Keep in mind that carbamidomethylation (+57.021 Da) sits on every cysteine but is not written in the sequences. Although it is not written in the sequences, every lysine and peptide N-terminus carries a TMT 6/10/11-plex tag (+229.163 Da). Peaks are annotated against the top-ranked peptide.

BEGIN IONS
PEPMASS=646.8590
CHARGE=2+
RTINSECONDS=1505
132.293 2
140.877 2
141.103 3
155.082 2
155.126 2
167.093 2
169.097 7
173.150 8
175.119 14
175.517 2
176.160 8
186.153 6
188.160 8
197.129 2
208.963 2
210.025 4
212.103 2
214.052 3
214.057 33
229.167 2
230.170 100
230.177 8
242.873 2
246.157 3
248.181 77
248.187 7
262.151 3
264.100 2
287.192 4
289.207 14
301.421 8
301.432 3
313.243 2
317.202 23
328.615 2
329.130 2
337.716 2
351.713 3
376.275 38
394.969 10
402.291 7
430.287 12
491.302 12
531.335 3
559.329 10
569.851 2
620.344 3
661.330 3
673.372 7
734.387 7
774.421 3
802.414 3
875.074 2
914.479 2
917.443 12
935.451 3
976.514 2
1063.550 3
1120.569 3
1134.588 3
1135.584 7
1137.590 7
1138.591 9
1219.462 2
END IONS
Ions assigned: y1 = 376.28, y2 = 491.30, y3 = 620.34, y4 = 734.39, y6 = 976.51, b1 = 317.20, b2 = 430.29, b3 = 559.33, b4 = 673.37, b5 = 802.41, b6 = 917.44, a1 = 289.21, a2 = 402.29, a3 = 531.34, a5 = 774.42, whole tag = 230.17
Potential peptides:
1. SLENEDK [0.99]
Mass error: +0.7 ppm; Explained intensity: 47%; Taxon: Mus musculus; Order not fixed by the main ion series: none

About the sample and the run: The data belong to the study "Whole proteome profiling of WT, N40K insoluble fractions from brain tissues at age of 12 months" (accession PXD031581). The specimen is from Mus musculus. Digestion enzyme: trypsin. Run on Q Exactive HF, fragmented with HCD.